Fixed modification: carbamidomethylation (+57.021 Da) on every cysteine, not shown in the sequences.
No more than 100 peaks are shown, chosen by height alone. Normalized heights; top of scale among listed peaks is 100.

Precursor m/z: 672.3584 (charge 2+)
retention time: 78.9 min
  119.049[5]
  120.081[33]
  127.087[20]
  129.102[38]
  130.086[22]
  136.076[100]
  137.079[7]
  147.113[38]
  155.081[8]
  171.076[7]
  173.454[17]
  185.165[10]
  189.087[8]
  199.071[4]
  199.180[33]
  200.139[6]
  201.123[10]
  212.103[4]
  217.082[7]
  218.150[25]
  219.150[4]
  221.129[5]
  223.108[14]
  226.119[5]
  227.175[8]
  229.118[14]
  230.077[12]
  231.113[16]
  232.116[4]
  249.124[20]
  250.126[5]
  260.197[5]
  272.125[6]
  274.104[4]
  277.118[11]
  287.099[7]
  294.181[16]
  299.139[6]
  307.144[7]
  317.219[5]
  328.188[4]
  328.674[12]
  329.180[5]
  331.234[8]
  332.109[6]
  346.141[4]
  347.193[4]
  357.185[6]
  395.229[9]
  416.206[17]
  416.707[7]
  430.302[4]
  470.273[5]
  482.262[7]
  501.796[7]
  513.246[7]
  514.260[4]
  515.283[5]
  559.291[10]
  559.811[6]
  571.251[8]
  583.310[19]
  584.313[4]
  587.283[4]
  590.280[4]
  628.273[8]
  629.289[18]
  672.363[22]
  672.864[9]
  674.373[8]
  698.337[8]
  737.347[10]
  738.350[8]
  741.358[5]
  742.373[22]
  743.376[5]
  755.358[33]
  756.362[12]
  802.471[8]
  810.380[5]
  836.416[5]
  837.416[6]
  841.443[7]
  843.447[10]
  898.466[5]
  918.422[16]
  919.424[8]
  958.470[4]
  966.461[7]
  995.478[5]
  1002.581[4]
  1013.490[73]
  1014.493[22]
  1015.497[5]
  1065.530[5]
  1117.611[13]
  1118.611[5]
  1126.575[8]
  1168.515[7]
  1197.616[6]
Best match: ERVEDLVGDIAK 0.90
PTMs: none | Formula: C57H98N16O21 | Monoisotopic mass: 1342.7092 Da | Intensity explained: 32% | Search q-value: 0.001 | Source protein: DNA 3'-5' helicase (pcrA, D5RAK1) | Protein positions: 73-84 | Measured neutral mass: 1342.702 Da
Fragment assignments:
129.102 → y_1-H2O
130.086 → y_1-NH3
147.113 → y_1
200.139 → y_2-H2O
201.123 → y_2-NH3
218.150 → y_2
272.125 → VGD internal
328.188 → DLV internal
331.234 → y_3
514.260 → b_4
629.289 → b_5
672.363 → parent++
672.864 → parent++ M+1
742.373 → b_6
743.376 → b_6 M+1
841.443 → b_7
898.466 → b_8
995.478 → b_9-H2O
1013.490 → b_9
1014.493 → b_9 M+1
1015.497 → b_9 M+2
1126.575 → b_10
1197.616 → b_11
Probably co-isolated: LLNSLKDEIGLK (2+), giving b_2 227.175, y_2 260.197, y_3 317.219, y_4 430.302, y_6 674.373, y_7 802.471, y_9 1002.581

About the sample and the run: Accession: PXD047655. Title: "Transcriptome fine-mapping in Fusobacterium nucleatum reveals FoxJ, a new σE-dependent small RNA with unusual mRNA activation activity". The sample material stems from Fusobacterium nucleatum subsp. nucleatum ATCC 23726. Protease: trypsin. For these measurements the instrument was Orbitrap Fusion and fragmentation was done by HCD.